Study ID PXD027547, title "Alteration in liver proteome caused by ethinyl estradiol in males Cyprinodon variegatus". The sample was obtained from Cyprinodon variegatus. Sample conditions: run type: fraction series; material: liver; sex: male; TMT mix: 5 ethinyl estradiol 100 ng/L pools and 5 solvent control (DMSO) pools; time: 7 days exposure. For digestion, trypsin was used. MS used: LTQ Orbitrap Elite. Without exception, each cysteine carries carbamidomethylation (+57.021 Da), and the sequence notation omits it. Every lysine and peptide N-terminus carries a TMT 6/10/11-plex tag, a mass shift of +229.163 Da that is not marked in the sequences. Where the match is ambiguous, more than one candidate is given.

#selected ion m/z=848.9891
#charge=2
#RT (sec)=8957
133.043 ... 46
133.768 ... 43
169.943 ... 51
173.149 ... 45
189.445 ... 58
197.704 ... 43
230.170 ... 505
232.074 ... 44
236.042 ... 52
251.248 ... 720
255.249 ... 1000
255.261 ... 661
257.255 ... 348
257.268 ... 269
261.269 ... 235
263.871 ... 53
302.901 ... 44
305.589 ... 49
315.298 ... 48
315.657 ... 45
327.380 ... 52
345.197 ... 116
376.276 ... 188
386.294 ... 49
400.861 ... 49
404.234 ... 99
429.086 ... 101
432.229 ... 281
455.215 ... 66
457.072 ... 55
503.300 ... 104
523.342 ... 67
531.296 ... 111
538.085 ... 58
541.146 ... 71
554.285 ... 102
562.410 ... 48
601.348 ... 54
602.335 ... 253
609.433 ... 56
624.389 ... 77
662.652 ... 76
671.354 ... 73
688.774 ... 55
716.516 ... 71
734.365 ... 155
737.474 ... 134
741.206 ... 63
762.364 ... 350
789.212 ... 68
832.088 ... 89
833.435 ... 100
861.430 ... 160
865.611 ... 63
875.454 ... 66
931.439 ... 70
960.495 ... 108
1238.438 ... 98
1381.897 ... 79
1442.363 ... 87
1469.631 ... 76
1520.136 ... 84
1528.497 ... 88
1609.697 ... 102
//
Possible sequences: {"DSVACVVLTFK": "99%"}
Molecular formula: C71[13C]8H131N15[15N]2O21S | Bonds covered: 10 of 10 | Stretches of unproven order: none
Assigned peaks:
- 230.170: intact tag
- 762.364: b(5)
- 432.229: b(2)
- 602.335: b(4)
- 376.276: y(1)
- 861.430: b(6)
- 734.365: a(5)
- 737.474: y(4)
- 345.197: b(1)
- 531.296: b(3)
- 960.495: b(7)
- 503.300: a(3)
- 833.435: a(6)
- 404.234: a(2)
- 624.389: y(3)
- 523.342: y(2)
- 133.043: immonium C(cam)